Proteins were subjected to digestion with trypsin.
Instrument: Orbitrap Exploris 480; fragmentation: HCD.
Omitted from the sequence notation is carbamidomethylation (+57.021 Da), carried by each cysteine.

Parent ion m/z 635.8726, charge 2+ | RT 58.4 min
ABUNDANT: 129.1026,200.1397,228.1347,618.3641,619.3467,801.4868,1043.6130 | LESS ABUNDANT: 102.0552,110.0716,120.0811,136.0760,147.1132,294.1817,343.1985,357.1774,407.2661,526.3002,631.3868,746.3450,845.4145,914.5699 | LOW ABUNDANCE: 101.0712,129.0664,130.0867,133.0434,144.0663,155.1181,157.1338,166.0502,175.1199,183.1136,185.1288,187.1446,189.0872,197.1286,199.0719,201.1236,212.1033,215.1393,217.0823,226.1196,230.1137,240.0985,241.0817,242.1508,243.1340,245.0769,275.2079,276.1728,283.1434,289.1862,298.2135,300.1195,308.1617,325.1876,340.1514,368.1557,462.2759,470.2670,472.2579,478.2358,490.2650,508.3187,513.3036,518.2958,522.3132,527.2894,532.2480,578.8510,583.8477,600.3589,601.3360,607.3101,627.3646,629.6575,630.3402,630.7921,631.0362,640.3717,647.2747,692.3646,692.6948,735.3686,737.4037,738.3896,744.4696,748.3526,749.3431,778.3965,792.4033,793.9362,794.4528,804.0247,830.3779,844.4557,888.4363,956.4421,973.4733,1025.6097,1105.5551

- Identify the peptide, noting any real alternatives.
  NIEIGIIGADKK
How sure: very high

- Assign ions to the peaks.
  147.1132	y1
275.2079	y2
518.2958	y5
631.3868	y6
744.4696	y7
801.4868	y8
914.5699	y9
1043.6130	y10
522.3132	y10²⁺
578.8510	y11²⁺
228.1347	b2
357.1774	b3
470.2670	b4
527.2894	b5
640.3717	b6
129.1026	y1-H2O
130.0867	y1-NH3
1025.6097	y10-H2O
513.3036	y10-H2O²⁺
340.1514	b3-NH3
200.1397	a2
627.3646	parent-NH3²⁺
242.1508	int IGA
102.0552	imm(E)

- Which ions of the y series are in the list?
  y1, y2, y5, y6, y7, y8, y9, y10 and y11.

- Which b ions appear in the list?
  b2, b3, b4, b5 and b6.

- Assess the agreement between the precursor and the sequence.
  We calculate m/z 635.8719, so the error is +1.1 ppm.